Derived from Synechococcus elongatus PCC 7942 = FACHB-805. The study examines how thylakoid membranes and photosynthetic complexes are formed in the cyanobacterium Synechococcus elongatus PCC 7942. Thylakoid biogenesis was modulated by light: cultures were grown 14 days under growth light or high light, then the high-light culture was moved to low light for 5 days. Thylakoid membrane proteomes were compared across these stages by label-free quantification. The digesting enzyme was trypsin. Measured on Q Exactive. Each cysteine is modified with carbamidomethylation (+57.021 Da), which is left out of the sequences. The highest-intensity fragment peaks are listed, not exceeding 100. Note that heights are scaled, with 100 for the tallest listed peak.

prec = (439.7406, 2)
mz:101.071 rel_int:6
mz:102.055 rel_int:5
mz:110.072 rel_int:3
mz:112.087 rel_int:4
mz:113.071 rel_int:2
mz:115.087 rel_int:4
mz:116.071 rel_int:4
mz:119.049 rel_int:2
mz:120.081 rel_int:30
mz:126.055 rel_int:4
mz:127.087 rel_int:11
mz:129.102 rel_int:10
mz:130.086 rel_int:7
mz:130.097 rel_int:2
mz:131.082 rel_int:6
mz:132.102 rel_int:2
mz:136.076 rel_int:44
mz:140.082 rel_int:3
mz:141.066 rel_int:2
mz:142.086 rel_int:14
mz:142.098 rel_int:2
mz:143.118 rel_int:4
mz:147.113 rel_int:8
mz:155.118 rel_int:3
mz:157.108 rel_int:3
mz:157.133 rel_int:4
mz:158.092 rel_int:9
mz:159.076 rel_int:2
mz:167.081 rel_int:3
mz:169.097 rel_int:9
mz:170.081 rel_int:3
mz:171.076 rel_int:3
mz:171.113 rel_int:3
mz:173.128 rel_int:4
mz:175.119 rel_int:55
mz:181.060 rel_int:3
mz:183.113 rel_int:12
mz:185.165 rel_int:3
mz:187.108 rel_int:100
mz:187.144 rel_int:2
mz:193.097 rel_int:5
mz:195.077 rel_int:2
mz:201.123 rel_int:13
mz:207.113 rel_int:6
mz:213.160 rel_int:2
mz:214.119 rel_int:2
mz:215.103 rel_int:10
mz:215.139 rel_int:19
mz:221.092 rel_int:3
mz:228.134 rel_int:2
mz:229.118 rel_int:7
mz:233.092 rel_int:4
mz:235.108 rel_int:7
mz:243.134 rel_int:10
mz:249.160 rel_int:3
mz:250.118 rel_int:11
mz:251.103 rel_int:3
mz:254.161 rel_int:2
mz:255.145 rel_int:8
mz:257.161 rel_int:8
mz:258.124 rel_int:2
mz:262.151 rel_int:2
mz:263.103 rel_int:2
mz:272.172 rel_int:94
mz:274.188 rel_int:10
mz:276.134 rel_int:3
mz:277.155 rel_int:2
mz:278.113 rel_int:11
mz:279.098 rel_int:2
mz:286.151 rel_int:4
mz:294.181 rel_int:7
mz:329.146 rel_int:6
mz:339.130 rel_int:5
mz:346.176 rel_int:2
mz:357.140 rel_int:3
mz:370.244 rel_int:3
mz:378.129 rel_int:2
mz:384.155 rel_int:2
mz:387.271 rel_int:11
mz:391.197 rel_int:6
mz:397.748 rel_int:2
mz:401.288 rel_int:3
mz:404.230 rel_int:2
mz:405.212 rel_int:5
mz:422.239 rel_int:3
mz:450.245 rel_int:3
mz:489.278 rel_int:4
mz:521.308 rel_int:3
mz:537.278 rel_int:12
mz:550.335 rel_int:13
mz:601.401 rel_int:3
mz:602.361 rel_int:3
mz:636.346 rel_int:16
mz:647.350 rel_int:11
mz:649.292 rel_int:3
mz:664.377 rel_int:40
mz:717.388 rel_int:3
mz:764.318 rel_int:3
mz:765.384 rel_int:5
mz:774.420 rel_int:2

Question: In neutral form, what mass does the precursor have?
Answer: 877.467 Da, calculated as (m/z − 1.00728) × 2.

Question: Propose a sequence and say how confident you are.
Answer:
1) DVNYIVR, probable, 95%

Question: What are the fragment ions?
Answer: 175.119 y1; 274.188 y2; 387.271 y3; 550.335 y4; 664.377 y5; 215.103 b2; 329.146 b3; 157.108 y1-H2O; 158.092 y1-NH3; 257.161 y2-NH3; 370.244 y3-NH3; 647.350 y5-NH3; 187.108 a2; 391.197 internal NYI; 112.087 immonium R-NH3; 136.076 immonium Y

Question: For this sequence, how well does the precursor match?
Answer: The error is +1.0 ppm relative to the theoretical m/z of 439.7402.